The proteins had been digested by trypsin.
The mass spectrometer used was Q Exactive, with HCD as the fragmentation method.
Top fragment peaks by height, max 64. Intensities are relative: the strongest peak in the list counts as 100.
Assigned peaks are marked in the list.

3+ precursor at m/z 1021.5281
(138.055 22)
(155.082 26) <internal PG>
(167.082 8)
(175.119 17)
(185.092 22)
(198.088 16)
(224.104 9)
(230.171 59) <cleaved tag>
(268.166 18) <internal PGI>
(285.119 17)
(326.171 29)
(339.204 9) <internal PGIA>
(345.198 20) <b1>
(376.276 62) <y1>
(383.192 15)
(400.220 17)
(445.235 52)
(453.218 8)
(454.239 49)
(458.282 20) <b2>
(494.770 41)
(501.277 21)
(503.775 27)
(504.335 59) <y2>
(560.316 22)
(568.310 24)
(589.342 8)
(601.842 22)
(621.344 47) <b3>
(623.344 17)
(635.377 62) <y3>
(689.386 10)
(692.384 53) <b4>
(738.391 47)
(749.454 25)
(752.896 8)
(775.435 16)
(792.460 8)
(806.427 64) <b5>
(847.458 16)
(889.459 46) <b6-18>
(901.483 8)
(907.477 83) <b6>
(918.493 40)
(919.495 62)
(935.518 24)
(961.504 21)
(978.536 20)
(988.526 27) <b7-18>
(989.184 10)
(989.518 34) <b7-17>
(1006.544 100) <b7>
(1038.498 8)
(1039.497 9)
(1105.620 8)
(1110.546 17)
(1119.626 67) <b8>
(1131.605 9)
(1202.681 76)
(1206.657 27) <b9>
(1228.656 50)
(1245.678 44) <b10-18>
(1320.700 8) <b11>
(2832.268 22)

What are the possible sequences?
1) (+229.16)-DLYANTVLSGGSTM(+15.99)YPGIADRMQK(+229.16): 0.95

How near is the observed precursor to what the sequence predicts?
From the calculated m/z, 1021.5279, an error of +0.2 ppm follows.